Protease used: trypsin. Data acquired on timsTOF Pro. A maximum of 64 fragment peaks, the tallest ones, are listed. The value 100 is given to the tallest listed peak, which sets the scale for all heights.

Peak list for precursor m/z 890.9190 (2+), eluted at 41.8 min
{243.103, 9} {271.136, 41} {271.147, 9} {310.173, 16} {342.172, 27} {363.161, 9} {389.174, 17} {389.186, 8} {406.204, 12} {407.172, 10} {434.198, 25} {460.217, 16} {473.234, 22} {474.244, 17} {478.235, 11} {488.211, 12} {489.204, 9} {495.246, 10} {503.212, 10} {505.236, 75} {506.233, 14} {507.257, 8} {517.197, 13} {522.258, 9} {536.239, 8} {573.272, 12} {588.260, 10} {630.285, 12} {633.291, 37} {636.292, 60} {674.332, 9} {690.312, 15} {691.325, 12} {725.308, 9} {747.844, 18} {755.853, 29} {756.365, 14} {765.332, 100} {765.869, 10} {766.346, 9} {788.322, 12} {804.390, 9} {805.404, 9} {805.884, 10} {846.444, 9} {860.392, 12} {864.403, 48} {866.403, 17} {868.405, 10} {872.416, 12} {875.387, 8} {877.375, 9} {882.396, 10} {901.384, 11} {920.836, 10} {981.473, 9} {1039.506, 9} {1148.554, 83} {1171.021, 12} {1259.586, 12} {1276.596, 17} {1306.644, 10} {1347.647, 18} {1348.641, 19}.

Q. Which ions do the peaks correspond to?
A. 310.17 y2+ | 473.23 y3+ | 636.29 y4+ | 765.33 y5+ | 864.40 y6+ | 1148.55 y9+ | 1276.60 y10+ | 1347.65 y11+ | 674.33 y11++ | 755.85 y12++ | 805.40 y13++ | 271.14 b3+ | 434.20 b4+ | 505.24 b5+ | 633.29 b6+ | 690.31 b7+ | 1259.59 y10-NH3+ | 630.29 y10-NH3++ | 488.21 b5-NH3+ | 406.20 a4+ | 882.40 precursor-NH3++ | 363.16 int. YAQ | 1348.64 y11+ 13C

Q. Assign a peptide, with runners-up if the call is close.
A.
1. GNVYAQGNLVEYYYK, firm, 99%